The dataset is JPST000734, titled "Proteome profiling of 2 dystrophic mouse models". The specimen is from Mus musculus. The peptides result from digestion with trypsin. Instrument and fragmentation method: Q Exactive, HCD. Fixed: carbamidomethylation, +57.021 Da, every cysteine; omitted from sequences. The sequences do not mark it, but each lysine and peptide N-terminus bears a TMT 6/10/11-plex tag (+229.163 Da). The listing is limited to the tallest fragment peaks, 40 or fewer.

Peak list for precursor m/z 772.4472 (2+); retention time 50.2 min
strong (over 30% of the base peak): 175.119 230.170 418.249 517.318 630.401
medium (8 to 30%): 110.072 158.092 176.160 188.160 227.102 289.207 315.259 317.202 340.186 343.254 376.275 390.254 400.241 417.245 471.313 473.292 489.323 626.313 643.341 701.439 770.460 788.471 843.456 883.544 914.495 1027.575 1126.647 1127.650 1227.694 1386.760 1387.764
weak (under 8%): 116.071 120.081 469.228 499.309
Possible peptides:
1) STVIASLPELER (firm)
Formula: C65[13C]4H119N16[15N]O22
Monoisotopic mass: 1542.8820 Da
Backbone bonds with an ion: 9 of 11
Protein match: Transmembrane protein 131 (Tmem131, O70472)
Position in protein: 600-611
Order not shown by the fragments: P8-E9, L10-E11
Marked peaks: y_1-NH3 at 158.092; y_1 at 175.119; int(PE) at 227.102; tag ion at 230.170; a_1 at 289.207; b_1 at 317.202; int(LPE) at 340.186; a_2 at 390.254; b_2-H2O at 400.241; y_3 at 417.245; b_2 at 418.249; int(PELE) at 469.228; a_3 at 489.323; b_3-H2O at 499.309; b_3 at 517.318; y_5-NH3 at 626.313; b_4 at 630.401; y_5 at 643.341; b_5 at 701.439; b_6-H2O at 770.460; b_6 at 788.471; y_7 at 843.456; b_7-H2O at 883.544; y_8 at 914.495; y_9 at 1027.575; y_10 at 1126.647; b_9 at 1127.650; y_11 at 1227.694